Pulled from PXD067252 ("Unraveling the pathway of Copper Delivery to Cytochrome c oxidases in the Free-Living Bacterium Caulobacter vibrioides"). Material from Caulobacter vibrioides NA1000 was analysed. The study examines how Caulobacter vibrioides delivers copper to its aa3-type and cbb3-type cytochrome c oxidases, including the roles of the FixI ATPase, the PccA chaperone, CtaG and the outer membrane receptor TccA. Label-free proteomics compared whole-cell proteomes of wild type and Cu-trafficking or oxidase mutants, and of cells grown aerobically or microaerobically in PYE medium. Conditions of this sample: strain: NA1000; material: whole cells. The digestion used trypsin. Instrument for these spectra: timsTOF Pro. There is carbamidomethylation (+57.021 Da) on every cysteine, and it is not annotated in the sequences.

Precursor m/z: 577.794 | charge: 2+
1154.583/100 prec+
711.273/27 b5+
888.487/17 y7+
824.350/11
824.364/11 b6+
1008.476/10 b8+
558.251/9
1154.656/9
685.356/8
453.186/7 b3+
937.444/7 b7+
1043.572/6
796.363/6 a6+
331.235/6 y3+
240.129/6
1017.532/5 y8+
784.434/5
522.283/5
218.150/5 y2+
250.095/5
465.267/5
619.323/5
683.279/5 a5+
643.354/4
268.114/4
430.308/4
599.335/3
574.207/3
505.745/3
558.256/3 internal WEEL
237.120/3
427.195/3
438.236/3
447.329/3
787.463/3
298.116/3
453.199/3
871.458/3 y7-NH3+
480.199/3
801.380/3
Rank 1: HEWEELLAK
Reliability: 99%
Calculated mass: 1153.5768 Da
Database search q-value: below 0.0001
Species: Caulobacter vibrioides
Residues the ladder does not order: none